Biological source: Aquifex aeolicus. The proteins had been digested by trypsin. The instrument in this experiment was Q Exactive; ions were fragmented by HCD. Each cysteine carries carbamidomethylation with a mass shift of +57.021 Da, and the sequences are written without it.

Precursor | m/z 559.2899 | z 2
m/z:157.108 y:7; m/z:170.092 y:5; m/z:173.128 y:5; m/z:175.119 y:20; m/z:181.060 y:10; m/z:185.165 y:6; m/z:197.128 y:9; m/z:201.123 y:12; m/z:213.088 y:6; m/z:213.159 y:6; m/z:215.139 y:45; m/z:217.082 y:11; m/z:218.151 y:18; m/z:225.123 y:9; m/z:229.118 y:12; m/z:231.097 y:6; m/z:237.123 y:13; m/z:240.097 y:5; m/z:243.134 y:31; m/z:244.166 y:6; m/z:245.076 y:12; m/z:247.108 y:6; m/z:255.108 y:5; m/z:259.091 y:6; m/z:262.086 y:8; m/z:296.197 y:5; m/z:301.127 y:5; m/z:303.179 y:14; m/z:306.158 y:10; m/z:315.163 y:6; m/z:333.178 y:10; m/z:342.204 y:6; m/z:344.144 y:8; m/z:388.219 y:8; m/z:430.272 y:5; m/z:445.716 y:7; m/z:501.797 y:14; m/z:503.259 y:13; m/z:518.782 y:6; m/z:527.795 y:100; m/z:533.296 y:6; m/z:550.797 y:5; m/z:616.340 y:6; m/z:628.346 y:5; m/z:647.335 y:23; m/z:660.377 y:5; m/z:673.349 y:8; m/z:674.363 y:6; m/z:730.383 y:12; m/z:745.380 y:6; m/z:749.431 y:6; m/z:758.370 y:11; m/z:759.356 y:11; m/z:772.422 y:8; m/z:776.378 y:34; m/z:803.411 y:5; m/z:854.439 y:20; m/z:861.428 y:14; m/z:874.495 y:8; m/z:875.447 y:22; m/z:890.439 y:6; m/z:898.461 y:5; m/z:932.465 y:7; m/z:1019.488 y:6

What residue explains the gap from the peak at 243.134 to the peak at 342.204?
The gap equals 99.070 and corresponds to valine (V), which has a residue mass of 99.068.

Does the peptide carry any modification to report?
No modifications to list.

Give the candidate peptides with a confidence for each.
ELVENSLDAK, 0.99

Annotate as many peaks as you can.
{"y2-NH3": 201.123, "a2": 215.139, "y2": 218.151, "b2-H2O": 225.123, "b2": 243.134, "y3-H2O": 315.163, "y3": 333.178, "b3": 342.204, "y5": 533.296, "y6": 647.335, "y7-H2O": 758.370, "y7-NH3": 759.356, "y7": 776.378, "y8": 875.447}

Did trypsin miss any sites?
No, none.